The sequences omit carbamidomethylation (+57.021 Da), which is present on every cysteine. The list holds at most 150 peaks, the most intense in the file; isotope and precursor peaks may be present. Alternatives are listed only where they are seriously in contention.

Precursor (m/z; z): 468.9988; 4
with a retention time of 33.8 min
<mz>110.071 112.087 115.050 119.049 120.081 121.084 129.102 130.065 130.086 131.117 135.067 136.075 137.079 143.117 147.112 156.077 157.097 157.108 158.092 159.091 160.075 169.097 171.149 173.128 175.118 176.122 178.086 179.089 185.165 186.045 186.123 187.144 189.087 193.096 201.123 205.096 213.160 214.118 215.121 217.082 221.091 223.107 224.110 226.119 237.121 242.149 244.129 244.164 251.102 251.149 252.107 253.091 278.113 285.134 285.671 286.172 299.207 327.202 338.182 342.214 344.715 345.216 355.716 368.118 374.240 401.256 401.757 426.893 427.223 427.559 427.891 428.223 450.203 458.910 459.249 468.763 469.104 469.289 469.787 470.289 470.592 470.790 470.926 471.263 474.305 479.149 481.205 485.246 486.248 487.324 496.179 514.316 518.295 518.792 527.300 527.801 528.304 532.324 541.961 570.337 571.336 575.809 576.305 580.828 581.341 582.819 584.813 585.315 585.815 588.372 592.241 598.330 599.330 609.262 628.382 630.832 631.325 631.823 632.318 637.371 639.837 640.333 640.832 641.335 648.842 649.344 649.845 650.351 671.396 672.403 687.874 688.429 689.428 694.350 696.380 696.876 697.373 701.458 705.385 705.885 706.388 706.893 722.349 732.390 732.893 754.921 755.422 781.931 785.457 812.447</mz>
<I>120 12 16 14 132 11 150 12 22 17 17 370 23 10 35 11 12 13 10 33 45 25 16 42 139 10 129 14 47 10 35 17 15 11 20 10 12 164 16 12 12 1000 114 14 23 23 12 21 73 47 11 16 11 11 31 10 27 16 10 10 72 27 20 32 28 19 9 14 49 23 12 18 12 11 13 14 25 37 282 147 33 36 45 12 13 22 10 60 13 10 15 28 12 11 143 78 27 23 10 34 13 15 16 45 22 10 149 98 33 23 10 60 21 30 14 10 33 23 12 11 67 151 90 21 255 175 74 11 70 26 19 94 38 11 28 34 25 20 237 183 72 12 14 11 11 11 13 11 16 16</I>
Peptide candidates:
1. SYGGVIQDDHIPFLRR	0.99
Calculated monoisotopic mass: 1871.9642 Da
Explained intensity: 70%
Protein: Glutaminyl-peptide cyclotransferase (QPCT, Q16769)
Observed mass: 1871.966 Da
Order not fixed by the main ion series: S1-Y2, D9-H10, P12-R15
Marked peaks: 223.107 a2+, 136.075 Y immonium, 648.842 y10++, 705.385 y11++, 705.885 y11++ isotope, 649.344 y10++ isotope, 214.118 int GGV, 640.333 y10-NH3++, 129.102 int GV-CO, 584.813 y9++, 527.300 y8++, 175.118 y1+, 120.081 F immonium, 110.071 H immonium, 224.110 a2+ isotope, 585.315 y9++ isotope, 688.429 y5+, 640.832 y10-NH3++ isotope, 527.801 y8++ isotope, 649.845 y10++ 2nd isotope, 251.102 b2+, 344.715 y5++, 706.388 y11++ 2nd isotope, 671.396 y5-NH3+, 639.837 y10-H2O++, 251.149 int HI, 185.165 int VI-CO, 689.428 y5+ isotope, 696.876 y11-NH3++, 585.815 y9++ 2nd isotope, 368.118 int DDH, 696.380 y11-H2O++, 514.316 int PFLR, 528.304 y8++ 2nd isotope, 345.216 y5++ isotope, 672.403 y5-NH3+ isotope, 697.373 y11-NH3++ isotope, 137.079 Y immonium isotope, 242.149 int IQ, 641.335 y10-NH3++ 2nd isotope, 401.256 y6++, 115.050 int GG, 327.202 int GGVI, 215.121 int GGV isotope, 576.305 y9-NH3++, 253.091 int DH, 575.809 y9-H2O++, 496.179 int QDDH, 755.422 y12++ isotope, 157.108 y1-H2O+, 157.097 int GV, 221.091 int YG, 112.087 R-NH3 immonium, 518.295 y8-H2O++, 213.160 int VI, 706.893 y11++ 3rd isotope, 121.084 F immonium isotope, 278.113 int YGG, 193.096 int YG-CO, 650.351 y10++ 3rd isotope, 252.107 b2+ isotope, 518.792 y8-H2O++ isotope, 754.921 y12++, 158.092 y1-NH3+, 176.122 y1+ isotope, 481.205 int DDHI, 401.757 y6++ isotope

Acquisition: Sample: Homo sapiens. Fragmentation = HCD.